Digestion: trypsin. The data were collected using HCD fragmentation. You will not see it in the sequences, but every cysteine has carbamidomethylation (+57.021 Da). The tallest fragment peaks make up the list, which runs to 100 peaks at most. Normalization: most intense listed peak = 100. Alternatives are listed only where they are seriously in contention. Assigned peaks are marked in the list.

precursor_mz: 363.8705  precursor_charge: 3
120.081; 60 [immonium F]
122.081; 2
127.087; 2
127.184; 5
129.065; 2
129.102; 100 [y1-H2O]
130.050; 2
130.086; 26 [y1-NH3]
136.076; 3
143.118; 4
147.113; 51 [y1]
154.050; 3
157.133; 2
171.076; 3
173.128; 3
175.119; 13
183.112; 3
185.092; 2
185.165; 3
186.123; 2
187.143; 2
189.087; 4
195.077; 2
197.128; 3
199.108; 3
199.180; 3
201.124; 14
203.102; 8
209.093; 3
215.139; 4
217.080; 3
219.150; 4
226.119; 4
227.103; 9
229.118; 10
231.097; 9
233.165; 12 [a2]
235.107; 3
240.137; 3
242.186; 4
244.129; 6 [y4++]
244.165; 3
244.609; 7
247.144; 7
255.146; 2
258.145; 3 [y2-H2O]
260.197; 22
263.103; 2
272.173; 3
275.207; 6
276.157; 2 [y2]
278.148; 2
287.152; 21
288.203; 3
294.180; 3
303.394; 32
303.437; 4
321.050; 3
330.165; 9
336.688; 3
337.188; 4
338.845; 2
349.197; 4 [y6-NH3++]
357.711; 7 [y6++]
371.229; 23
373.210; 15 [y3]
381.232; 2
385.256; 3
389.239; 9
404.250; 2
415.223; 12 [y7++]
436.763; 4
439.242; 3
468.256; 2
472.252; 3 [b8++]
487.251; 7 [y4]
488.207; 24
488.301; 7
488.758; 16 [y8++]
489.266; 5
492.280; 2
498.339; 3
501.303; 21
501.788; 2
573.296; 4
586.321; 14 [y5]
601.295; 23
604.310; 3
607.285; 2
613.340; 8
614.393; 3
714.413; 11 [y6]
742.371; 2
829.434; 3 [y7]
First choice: LFDKVNPEK
Estimated confidence: very high, 99%
Close rivals: -
Mods: none
Monoisotopic mass: 1088.5866 Da
Share of listed intensity explained: 44%
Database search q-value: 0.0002
Precursor neutral mass: 1088.590 Da
Stretches of unproven order: none